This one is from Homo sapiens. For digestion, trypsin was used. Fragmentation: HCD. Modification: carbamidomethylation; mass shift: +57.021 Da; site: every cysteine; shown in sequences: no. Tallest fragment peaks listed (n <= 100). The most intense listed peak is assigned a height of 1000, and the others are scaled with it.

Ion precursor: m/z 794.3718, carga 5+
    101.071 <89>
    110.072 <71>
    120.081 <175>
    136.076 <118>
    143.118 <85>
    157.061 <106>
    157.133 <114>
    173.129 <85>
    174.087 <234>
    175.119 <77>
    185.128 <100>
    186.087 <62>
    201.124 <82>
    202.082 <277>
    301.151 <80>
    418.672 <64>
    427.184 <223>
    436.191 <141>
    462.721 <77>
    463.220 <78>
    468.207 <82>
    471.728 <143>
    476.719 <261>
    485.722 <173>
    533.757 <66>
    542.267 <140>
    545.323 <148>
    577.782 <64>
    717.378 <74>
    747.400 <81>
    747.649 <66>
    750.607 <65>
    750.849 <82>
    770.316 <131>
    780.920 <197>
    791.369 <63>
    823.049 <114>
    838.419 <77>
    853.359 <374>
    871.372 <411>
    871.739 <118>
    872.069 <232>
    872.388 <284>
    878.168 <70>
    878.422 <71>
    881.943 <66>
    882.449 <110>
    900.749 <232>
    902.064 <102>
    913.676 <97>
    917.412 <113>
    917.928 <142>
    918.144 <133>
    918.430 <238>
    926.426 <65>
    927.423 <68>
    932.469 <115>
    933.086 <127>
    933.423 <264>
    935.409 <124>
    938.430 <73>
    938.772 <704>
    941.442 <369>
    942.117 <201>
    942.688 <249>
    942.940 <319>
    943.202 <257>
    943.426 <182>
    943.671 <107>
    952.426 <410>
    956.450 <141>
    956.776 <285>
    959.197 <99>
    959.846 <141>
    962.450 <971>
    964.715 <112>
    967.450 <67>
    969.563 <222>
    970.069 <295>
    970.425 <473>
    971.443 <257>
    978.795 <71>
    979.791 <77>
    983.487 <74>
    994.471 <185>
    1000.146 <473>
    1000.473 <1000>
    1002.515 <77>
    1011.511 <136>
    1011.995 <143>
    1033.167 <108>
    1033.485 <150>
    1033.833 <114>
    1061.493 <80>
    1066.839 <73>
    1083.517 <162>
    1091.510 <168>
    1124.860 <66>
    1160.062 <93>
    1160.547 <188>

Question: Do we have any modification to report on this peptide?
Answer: Reportable modification: yes; oxidation on M15.

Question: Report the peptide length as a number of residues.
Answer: Length: 34 residues.

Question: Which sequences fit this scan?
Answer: NSVCHTATVIANSFM[Oxidation]HCGTTSDQFLRDNLEWLAR, very strong, 99%

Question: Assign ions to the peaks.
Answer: imm(Q) at 101.071; imm(H) at 110.072; imm(F) at 120.081; int. IA-CO at 157.133; int. TV-CO at 173.129; a2 at 174.087; y1 at 175.119; int. IA at 185.128; int. AN at 186.087; int. TV at 201.124; b2 at 202.082; b3 at 301.151; b8-H2O²⁺ at 427.184; b8²⁺ at 436.191; b9-H2O²⁺ at 476.719; b9²⁺ at 485.722; b10-NH3²⁺ at 533.757; b10²⁺ at 542.267; y4 at 545.323; b11²⁺ at 577.782; b7 at 770.316; y12²⁺ at 780.920; y13²⁺ at 838.419; b8-H2O at 853.359; b8 at 871.372; y21³⁺ at 871.739; y21³⁺ M+1 at 872.069; y14²⁺ at 881.943; y14²⁺ M+1 at 882.449; y22³⁺ at 900.749; y15²⁺ at 932.469; y23³⁺ at 938.772; b9-H2O at 952.426; y24³⁺ at 962.450; b9 at 970.425; y25³⁺ at 1000.146; y25³⁺ M+1 at 1000.473; y17-H2O²⁺ at 1002.515; y17²⁺ at 1011.511; y26³⁺ at 1033.167; y27³⁺ at 1066.839; b10 at 1083.517; y18²⁺ at 1091.510; y19²⁺ at 1160.062

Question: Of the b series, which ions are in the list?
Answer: b2, b3, b7, b8, b9, b10 and b11.

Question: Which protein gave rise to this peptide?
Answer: 26S proteasome non-ATPase regulatory subunit 1 (PSMD1, Q99460), residues 362 to 395.